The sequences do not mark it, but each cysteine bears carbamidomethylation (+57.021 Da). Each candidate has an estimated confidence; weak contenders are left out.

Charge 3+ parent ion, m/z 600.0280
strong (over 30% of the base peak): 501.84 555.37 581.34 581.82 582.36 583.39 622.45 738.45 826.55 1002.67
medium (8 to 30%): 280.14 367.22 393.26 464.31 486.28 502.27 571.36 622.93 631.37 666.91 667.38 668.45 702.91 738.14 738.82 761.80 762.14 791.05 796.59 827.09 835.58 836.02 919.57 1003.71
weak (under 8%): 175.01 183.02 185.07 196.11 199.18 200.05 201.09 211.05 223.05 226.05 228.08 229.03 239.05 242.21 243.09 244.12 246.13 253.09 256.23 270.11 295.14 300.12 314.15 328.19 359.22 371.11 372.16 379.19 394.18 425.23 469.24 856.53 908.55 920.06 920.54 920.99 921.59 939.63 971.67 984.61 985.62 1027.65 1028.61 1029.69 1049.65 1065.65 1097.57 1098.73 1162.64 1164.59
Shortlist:
  VRALDLKPGDRVLFAK (confidence 99%)
Modified residues: none
Elemental formula: C82H140N24O21
Precursor mass error: -0.2 ppm
Matched intensity: 30%
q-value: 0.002
From protein: Co-chaperonin GroES (groES, A0A1E7YR33)
Taxon: Acidithiobacillus caldus
Order not shown by the fragments: V1-R2, A3-D5, P8-D10, R11-F14
Ion assignments: 256.23 -> b2; 367.22 -> y6^2; 501.84 -> y9^2; 555.37 -> b5; 622.45 -> y11^2; 668.45 -> b6; 791.05 -> b14^2; 796.59 -> b7; 826.55 -> b15^2; 984.61 -> y9-H2O; 1002.67 -> y9; 1003.71 -> y9 iso1; 1065.65 -> b10

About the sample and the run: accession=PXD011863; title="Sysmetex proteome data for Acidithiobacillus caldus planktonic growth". The sample was obtained from Acidithiobacillus caldus. The sample: material: planktonic cells. Digestion enzyme: trypsin. Instrument | LTQ Orbitrap Elite. Fragment m/z values are accurate only to about 0.5.